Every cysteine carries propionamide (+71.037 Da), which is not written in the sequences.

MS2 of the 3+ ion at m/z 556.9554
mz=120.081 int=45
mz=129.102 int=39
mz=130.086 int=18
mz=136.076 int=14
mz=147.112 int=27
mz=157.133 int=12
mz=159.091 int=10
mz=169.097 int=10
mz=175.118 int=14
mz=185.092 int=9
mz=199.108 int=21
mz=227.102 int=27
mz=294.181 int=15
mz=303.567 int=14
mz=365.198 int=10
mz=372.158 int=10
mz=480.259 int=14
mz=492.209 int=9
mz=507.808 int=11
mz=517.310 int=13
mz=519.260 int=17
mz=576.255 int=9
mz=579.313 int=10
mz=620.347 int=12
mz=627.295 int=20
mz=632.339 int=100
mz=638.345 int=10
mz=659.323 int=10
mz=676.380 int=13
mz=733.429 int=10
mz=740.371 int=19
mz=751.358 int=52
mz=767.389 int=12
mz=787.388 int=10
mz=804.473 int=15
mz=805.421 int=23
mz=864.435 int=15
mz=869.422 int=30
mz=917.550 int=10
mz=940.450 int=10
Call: KFGIADPAEIM[+15.9949]WFK (99%)
Calculated monoisotopic mass: 1667.8382 Da | Mass error: +3.7 ppm | Bonds covered: 9 of 13 | Observed mass: 1667.844 Da
Fragment annotation: {"147.11": "y1", "294.18": "y2", "480.26": "y3", "627.30": "y4", "740.37": "y5", "869.42": "y6", "940.45": "y7", "519.26": "y8++", "517.31": "b5", "632.34": "b6", "365.20": "b7++", "129.10": "y1-H2O", "130.09": "y1-NH3", "676.38": "y5-CH4SO", "805.42": "y6-CH4SO", "169.10": "int. PA", "120.08": "immonium F", "159.09": "immonium W"}
Probable second peptide in the scan: VPLALFALNR (2+, m/z 557.34): y1 175.12, y5 620.35, y6 733.43, y7 804.47, y8 917.55

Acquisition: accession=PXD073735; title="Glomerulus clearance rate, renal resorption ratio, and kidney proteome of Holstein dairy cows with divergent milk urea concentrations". Sampled organism(s): Bos taurus. The sample: strain: German Holstein; material: kidney cortex and medulla; medium: total mixed ration, 15% crude protein. The protein sample was treated with trypsin for digestion. Which instrument? Q Exactive HF.